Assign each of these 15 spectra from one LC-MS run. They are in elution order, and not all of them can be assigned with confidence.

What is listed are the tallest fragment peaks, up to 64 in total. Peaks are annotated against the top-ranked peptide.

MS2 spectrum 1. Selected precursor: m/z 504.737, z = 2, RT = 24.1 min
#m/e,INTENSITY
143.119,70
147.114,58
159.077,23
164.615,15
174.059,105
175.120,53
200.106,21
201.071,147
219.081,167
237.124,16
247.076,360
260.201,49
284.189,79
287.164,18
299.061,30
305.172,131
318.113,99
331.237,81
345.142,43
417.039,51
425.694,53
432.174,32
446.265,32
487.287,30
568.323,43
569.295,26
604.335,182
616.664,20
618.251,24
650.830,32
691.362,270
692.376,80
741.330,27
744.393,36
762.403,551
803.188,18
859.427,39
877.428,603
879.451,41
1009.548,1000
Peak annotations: y1 +K = 147.114, y2 +I = 260.201, y3 +A = 331.237, y4 +D = 446.265, y6 +TG = 604.335, y7 +S = 691.362, y8 +A = 762.403, y9 +D = 877.428, b2 +MD = 247.076, b3 +A = 318.113, y8-H2O = 744.393, y9-H2O = 859.427, a2 = 219.081, int. AS = 159.077, int. TGDA = 345.142
Interpretation: MDASTGDAIK
Confidence in the match: 99%
Could also be: nothing close
Calculated mass: 1007.4594 Da
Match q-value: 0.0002
Neutral mass: 1007.459 Da
Residues whose order the peaks leave open: T5-G6

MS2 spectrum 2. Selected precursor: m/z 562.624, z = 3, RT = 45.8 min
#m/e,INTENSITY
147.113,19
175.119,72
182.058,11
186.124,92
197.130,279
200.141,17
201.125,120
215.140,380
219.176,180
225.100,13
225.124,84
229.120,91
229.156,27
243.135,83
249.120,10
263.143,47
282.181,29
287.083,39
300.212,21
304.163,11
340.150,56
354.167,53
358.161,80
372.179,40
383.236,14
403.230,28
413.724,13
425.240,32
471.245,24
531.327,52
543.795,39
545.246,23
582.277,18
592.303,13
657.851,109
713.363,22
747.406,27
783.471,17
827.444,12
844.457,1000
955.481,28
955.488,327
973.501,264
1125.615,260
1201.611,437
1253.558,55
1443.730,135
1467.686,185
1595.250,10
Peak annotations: y1 +R = 175.119, y2 +E = 304.163, y3 +V = 403.230, y4 +K = 531.327, y6 +TD = 747.406, y7 +P = 844.457, y8 +E = 973.501, y9++ +I = 543.795, y10 +D = 1201.611, y11++ +I = 657.851, y12 +E = 1443.730, b2 +EI = 243.135, b3 +E = 372.179, y7-H2O++ = 413.724, y8-H2O = 955.481, y10-H2O++ = 592.303, b2-H2O = 225.124, b3-H2O = 354.167, b5-H2O = 582.277, a2 = 215.140, int. ID-CO = 201.125, int. ID = 229.120, int. EID-H2O = 340.150, int. EID = 358.161, int. IEID = 471.245
Interpretation: EIEIDIEPTDKVER
Confidence in the match: 99%
Could also be: nothing close
Calculated mass: 1684.8519 Da
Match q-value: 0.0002
Neutral mass: 1684.850 Da
Residues whose order the peaks leave open: E1-I2, T9-D10

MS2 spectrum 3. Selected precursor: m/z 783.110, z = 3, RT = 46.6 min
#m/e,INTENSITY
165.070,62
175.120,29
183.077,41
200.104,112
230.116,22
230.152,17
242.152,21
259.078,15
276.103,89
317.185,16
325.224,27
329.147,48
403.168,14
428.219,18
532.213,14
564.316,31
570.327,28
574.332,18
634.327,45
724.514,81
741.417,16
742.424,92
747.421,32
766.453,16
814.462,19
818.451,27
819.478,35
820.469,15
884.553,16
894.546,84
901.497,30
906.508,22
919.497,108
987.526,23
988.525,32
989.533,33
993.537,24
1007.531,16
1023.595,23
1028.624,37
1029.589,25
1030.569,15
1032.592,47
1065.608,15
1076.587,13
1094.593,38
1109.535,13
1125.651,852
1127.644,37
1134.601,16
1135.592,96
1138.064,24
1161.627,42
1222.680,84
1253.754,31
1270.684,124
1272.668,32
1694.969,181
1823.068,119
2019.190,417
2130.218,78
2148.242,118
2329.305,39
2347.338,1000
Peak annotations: y1 +R = 175.120, y6 = 724.514, y7 +C(+57.02) = 884.553, y10 +PGS = 1125.651, y11 +K = 1253.754, y15++ = 819.478, y16 +G = 1694.969, y17 +K = 1823.068, y19 +PV = 2019.190, y20 +E = 2148.242, b2 +AQ = 200.104, b3 +E = 329.147, b9 = 906.508, b10 +S = 993.537, b11 +T = 1094.593, b12 +K = 1222.680, b20++ = 1030.569, y20-H2O = 2130.218, y20-H2O++ = 1065.608, b2-NH3 = 183.077, b11-H2O = 1076.587, precursor = 2347.338, int. TK = 230.152, int. STK = 317.185, int. PVK = 325.224
Interpretation: AQEPVKGPVSTKPGSC(+57.02)PIILIR
Confidence in the match: 99%
Could also be: nothing close
Calculated mass: 2346.3093 Da
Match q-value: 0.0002
Neutral mass: 2346.308 Da
Residues whose order the peaks leave open: A1-Q2, P4-V5, P8-V9, P13-S15, P17-L20

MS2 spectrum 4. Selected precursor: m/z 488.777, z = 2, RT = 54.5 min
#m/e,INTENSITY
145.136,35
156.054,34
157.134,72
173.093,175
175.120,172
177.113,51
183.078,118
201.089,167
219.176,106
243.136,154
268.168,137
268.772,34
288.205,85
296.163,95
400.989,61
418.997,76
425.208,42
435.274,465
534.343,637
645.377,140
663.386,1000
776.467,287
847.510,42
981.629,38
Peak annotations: y1 +R = 175.120, y2 +I = 288.205, y3 +F = 435.274, y4 +V = 534.343, y5 +E = 663.386, y6 +I = 776.467, y7 +A = 847.510, b2 +EA = 201.089, y5-H2O = 645.377, b2-H2O = 183.078, b3-H2O = 296.163, b4-H2O = 425.208, a2 = 173.093, int. IE = 243.136
Interpretation: EAIEVFIR
Confidence in the match: 99%
Could also be: nothing close
Calculated mass: 975.5389 Da
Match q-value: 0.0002
Neutral mass: 975.539 Da
Residues whose order the peaks leave open: none

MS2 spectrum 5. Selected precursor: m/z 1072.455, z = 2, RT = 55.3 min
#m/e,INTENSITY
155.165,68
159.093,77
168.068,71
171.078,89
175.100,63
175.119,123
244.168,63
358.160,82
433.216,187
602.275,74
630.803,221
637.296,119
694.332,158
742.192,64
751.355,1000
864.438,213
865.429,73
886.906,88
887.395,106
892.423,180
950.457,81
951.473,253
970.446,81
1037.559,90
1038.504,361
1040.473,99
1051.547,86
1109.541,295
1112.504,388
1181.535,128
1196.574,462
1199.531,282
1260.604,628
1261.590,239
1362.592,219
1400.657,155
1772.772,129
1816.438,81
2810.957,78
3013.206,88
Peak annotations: -
Interpretation: not identified
Neutral mass: 2142.895 Da

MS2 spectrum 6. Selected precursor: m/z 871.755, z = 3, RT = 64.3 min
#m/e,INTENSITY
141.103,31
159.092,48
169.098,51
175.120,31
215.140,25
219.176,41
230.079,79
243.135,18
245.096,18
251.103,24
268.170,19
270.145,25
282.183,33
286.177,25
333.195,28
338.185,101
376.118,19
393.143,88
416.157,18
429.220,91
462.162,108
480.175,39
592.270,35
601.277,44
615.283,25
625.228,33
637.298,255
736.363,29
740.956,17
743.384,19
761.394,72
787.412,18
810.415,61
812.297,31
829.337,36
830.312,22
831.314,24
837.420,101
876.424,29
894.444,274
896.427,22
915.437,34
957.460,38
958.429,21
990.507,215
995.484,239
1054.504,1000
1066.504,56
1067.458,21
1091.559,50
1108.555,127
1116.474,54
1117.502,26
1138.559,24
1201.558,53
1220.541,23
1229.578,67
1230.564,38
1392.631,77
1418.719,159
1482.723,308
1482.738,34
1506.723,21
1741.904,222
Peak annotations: y1 +R = 175.120, y2 +Y = 338.185, y5 +PSD = 637.298, y6 +V = 736.363, y7 +T = 837.420, y8 +G = 894.444, y9 +T = 995.484, y10 +L = 1108.555, y15 = 1741.904, b3 +ALT = 286.177, b11 = 1116.474, b12 +L = 1229.578, b13 +Y = 1392.631, y8-H2O = 876.424, y10-NH3 = 1091.559, b3-H2O = 268.170, a12 = 1201.558
Interpretation: ALTPQC(+57.02)GSGEDLYILTGTVPSDYR
Confidence in the match: 90%
Could also be: nothing close
Calculated mass: 2612.2428 Da
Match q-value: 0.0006
Neutral mass: 2612.243 Da
Residues whose order the peaks leave open: A1-T3, P4-G9, E10-D11, P20-D22

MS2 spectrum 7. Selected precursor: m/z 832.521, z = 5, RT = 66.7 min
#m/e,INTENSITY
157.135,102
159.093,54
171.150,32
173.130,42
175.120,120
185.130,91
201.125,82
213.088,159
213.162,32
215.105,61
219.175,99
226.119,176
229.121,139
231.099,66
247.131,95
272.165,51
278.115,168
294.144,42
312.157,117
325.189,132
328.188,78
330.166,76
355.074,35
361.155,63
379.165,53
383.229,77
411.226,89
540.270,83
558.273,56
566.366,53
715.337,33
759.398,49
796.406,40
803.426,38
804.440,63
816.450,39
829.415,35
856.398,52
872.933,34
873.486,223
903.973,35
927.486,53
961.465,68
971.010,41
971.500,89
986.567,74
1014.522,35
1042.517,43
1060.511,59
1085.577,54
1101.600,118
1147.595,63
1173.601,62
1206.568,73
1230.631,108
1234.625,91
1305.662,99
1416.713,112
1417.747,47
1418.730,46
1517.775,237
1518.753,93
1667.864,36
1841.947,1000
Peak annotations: -
Interpretation: unassigned
Neutral mass: 4157.569 Da
A peptide near this m/z would explain some peaks: ETVVEVPQVTWEDIGGLEDVKR, charge 3, m/z 833.43; its peaks: y1 = 175.120, b2 = 231.099, b3 = 330.166, b5 = 558.273, y9 = 986.567, y11 = 1230.631, y12 = 1416.713, y16 = 1841.947

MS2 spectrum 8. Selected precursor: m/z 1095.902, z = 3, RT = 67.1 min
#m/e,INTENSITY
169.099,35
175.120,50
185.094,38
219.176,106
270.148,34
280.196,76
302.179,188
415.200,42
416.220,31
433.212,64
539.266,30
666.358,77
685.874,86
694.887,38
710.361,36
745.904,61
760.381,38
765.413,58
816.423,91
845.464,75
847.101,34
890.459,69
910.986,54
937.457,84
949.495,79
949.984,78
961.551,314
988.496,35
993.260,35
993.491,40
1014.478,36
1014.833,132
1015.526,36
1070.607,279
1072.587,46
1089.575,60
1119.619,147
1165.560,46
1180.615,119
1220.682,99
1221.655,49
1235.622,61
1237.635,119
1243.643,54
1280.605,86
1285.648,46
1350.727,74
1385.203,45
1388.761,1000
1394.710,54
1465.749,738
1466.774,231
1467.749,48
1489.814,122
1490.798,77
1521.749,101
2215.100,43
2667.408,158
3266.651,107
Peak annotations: y1 +R = 175.120, y6 = 666.358, y9 +PVV = 961.551, y11 +GT = 1119.619, y12 +T = 1220.682, y14 +PA = 1388.761, y14++ = 694.887, y15 +T = 1489.814, y18++ +PSF = 910.986, b10 = 1180.615, b11 +G = 1237.635, b12 +L = 1350.727, b13 +D = 1465.749, b17++ = 949.495, y14-H2O++ = 685.874, b15-H2O++ = 816.423, int. PA = 169.099, int. PS = 185.094, int. TPA = 270.148, int. PSFT = 433.212
Interpretation: RPIHLSFDVDGLDPSFTPATGTPVVGGLTYR
Confidence in the match: 90%
Could also be: nothing close
Calculated mass: 3284.6830 Da
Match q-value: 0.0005
Neutral mass: 3284.684 Da
Residues whose order the peaks leave open: R1-D10, P14-F16, P18-A19, G21-T22, P23-V25, G26-Y30

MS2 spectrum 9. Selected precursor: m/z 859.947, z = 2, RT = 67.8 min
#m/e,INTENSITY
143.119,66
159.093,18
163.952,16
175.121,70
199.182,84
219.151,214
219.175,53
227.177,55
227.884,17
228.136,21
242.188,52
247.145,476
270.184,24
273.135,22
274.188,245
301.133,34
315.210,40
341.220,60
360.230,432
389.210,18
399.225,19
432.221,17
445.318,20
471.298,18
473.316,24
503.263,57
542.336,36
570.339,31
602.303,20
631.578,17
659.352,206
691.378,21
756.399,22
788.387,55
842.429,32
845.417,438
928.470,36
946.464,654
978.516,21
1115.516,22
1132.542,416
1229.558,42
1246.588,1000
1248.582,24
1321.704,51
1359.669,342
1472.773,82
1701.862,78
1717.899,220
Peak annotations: y1 +R = 175.121, y2 +V = 274.188, y4 +ND = 503.263, y6 +GV = 659.352, y7 +E = 788.387, y8 +G = 845.417, y9 +T = 946.464, y10 +W = 1132.542, y11 +N = 1246.588, y12 +I = 1359.669, y13 +L = 1472.773, b2 +FV = 247.145, b3 +L = 360.230, b4 +I = 473.316, y10-NH3 = 1115.516, y11-NH3 = 1229.558, b5-NH3 = 570.339, a2 = 219.151, a4 = 445.318, int. LI-CO = 199.182, int. LI = 227.177, int. IN = 228.136, int. NW-CO = 273.135, int. NW = 301.133, int. LIN = 341.220, imm W = 159.093
Interpretation: FVLINWTGEGVNDVR
Confidence in the match: 99%
Could also be: nothing close
Calculated mass: 1717.8788 Da
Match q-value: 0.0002
Neutral mass: 1717.879 Da
Residues whose order the peaks leave open: F1-V2, G10-V11, N12-D13

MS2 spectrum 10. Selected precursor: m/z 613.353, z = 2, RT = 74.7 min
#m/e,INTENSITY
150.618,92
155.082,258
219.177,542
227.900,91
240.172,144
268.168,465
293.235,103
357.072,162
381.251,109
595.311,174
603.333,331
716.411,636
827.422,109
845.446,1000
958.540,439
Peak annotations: y7 = 716.411, y8 +E = 845.446, y9 +L = 958.540, b2 +GP = 155.082, b3 +L = 268.168, b4 +L = 381.251, a3 = 240.172
Interpretation: GPLLESLGGRAR
Confidence in the match: 90%
Could also be: nothing close
Calculated mass: 1224.6939 Da
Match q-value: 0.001
Neutral mass: 1224.691 Da
Residues whose order the peaks leave open: G1-P2, S6-R12

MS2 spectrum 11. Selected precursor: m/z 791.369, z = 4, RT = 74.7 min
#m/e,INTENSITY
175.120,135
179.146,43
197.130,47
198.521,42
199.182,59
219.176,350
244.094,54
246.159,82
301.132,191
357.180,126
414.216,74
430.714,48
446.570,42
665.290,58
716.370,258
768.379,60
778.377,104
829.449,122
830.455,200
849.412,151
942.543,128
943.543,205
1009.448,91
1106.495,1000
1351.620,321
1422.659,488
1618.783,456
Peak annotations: y1 +R = 175.120, y2 +A = 246.159, y5 +C(+57.02)QM = 665.290, y6 +L = 778.377, y7 +A = 849.412, y8 +C(+57.02) = 1009.448, y9 +P = 1106.495, b2 +YH = 301.132, b3 +I = 414.216, b12 = 1351.620, b13 +A = 1422.659, b14++ +L = 768.379, b15-H2O = 1618.783
Interpretation: YHIQGSVGHDWAALTFC(+57.02)LPC(+57.02)ALC(+57.02)QMAR
Confidence in the match: 90%
Could also be: nothing close
Calculated mass: 3161.4456 Da
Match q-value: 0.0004
Neutral mass: 3161.447 Da
Residues whose order the peaks leave open: Y1-H2, Q4-A12, T15-L18, C23-M25

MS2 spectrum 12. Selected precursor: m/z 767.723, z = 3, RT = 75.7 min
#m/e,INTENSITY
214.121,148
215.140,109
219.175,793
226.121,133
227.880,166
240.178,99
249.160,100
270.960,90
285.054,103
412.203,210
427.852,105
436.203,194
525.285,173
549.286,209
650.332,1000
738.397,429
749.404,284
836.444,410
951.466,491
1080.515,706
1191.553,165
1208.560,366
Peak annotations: y3 +TC(+57.02)R = 436.203, y4 +L = 549.286, y5 +T = 650.332, y6 +V = 749.404, y7 +S = 836.444, y8 +D = 951.466, y9 +E = 1080.515, y10 +Q = 1208.560, y10-NH3 = 1191.553, a2 = 215.140, int. NV = 214.121, int. PQ = 226.121, int. PQW = 412.203, int. PQWI = 525.285, int. PQWINV = 738.397
Interpretation: LEPQWINVLQEDSVTLTC(+57.02)R
Confidence in the match: 90%
Could also be: nothing close
Calculated mass: 2300.1471 Da
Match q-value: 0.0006
Neutral mass: 2300.147 Da
Residues whose order the peaks leave open: L1-L9, T17-R19

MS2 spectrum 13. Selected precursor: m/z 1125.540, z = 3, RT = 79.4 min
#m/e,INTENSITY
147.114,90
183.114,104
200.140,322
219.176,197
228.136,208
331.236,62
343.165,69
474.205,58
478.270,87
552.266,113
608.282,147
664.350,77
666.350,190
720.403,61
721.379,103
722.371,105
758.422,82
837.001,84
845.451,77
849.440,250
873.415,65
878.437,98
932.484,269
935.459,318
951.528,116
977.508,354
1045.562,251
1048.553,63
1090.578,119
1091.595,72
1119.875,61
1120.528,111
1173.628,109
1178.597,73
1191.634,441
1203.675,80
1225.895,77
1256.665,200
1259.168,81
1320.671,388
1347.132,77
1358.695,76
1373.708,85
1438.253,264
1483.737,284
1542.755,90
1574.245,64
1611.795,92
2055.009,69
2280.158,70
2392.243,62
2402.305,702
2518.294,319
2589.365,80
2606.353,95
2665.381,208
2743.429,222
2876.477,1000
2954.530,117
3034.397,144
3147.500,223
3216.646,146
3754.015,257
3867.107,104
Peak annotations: y1 +K = 147.114, y3 +AL = 331.236, y4 +M(+15.99) = 478.270, y6 +EL = 720.403, y7 +E = 849.440, y8 +Q = 977.508, y9 +L = 1090.578, y10 +T = 1191.634, y11 +E = 1320.671, y12 +Y = 1483.737, y13 +Q = 1611.795, y25 = 3034.397, y26 +L = 3147.500, y26++ = 1574.245, b2 +QV = 228.136, y10-H2O = 1173.628, b6-NH3 = 666.350, b15-H2O++ = 873.415, a2 = 200.140, precursor-NH3+++ = 1119.875, int. LDN = 343.165
Interpretation: QVLDNLTM(+15.99)EKSDLEMQYETLQEELM(+15.99)ALK
Confidence in the match: 50%
Could also be: QVLDNLTMEKSDLEM(+15.99)QYETLQEELM(+15.99)ALK 35%
The site of the modification is ambiguous.
Neutral mass: 3373.598 Da

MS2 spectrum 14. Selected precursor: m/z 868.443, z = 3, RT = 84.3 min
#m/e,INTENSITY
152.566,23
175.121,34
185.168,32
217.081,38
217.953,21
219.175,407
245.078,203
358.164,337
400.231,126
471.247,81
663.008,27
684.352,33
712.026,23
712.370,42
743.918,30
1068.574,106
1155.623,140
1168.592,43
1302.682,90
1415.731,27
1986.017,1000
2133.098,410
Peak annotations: y1 +R = 175.121, y4 +PGA = 400.231, y11 = 1068.574, y12 +S = 1155.623, y13 +F = 1302.682, y15++ +AL = 743.918, y19 = 1986.017, y20 +F = 2133.098, b2 +DE = 245.078, b3 +L = 358.164, b4 +L = 471.247, a2 = 217.081
Interpretation: DELLFPSWEALFSGSEGPLKPGAR
Confidence in the match: 90%
Could also be: nothing close
Calculated mass: 2602.3068 Da
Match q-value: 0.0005
Neutral mass: 2602.307 Da
Residues whose order the peaks leave open: D1-E2, P6-E9, A10-L11, G14-K20, P21-A23

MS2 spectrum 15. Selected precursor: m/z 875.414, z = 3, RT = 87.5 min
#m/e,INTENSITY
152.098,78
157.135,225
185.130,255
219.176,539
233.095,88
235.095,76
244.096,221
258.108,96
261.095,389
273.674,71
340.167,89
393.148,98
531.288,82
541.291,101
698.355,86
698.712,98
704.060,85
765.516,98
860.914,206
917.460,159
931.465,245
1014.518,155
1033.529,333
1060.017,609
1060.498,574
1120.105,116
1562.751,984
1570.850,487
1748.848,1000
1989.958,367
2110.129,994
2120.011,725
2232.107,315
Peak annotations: y3 +MEN = 393.148, b13 = 1562.751, b14 +W = 1748.848, b15++ +I = 931.465, b17++ +QE = 1060.017, b18 +I = 2232.107, y2-H2O = 244.096
Interpretation: RPAVYTSVC(+57.02)HYLDWIQEIMEN
Confidence in the match: 90%
Could also be: nothing close
Calculated mass: 2623.2199 Da
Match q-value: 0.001
Neutral mass: 2623.220 Da
Residues whose order the peaks leave open: R1-D13, Q16-E17, M19-N21

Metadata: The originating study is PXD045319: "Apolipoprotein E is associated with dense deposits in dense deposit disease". Taxonomy: Homo sapiens. Digestion enzyme: trypsin.